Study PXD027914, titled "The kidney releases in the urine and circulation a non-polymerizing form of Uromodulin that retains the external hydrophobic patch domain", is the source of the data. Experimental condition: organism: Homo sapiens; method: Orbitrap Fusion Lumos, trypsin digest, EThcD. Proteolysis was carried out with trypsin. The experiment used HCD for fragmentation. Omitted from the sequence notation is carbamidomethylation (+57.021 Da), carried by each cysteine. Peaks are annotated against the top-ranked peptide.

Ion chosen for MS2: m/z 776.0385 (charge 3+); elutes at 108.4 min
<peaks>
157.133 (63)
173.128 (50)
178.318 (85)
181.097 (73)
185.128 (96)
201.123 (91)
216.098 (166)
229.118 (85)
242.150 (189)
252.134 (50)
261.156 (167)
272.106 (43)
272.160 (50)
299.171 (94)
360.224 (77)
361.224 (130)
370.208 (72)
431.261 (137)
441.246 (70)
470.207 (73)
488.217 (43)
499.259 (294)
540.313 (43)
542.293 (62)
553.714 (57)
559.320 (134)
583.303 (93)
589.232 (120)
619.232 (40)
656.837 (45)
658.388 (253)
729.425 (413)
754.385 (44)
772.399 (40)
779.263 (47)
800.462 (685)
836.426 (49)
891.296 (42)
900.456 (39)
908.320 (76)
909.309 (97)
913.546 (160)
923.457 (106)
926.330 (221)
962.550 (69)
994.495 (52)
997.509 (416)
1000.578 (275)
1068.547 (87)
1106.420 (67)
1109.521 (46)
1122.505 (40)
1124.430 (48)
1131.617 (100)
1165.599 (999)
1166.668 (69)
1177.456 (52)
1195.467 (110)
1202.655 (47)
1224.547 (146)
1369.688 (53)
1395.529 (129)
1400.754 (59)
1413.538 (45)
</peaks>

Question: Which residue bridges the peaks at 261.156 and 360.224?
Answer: Difference 99.068, in line with valine (V) (residue mass 99.068).

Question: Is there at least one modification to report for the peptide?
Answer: Negative.

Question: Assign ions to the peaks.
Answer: 261.156 [y2 +NK], 360.224 [y3 +V], 431.261 [y4 +A], 559.320 [y5 +Q], 658.388 [y6 +V], 729.425 [y7 +A], 800.462 [y8 +A], 913.546 [y9 +I], 1000.578 [y10 +S], 1131.617 [y11 +M], 1202.655 [y12 +A], 1400.754 [y14 +PT], 216.098 [b2 +SQ], 619.232 [b6], 779.263 [b7 +C], 926.330 [b8 +F], 1124.430 [b10 +PT], 1195.467 [b11 +A], 1413.538 [b13 +MS], 542.293 [y5-NH3], 908.320 [b8-H2O], 909.309 [b8-NH3], 1106.420 [b10-H2O], 1177.456 [b11-H2O], 1395.529 [b13-H2O], 157.133 [int IA-CO], 173.128 [int SI-CO], 185.128 [int IA], 201.123 [int SI], 242.150 [int AAV], 272.160 [int SIA], 299.171 [int AVQ], 370.208 [int AAVQ], 488.217 [int PTAMS]

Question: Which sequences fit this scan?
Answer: SQSSNDCFPTAMSIAAVQAVNK (fairly high, 90%)

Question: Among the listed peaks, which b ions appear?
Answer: b2, b6, b7, b8, b10, b11 and b13.

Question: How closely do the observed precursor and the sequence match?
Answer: Calculated m/z: 776.0316; error: +8.9 ppm.

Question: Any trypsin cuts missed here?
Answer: It has none.

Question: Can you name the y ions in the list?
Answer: y2, y3, y4, y5, y6, y7, y8, y9, y10, y11, y12 and y14.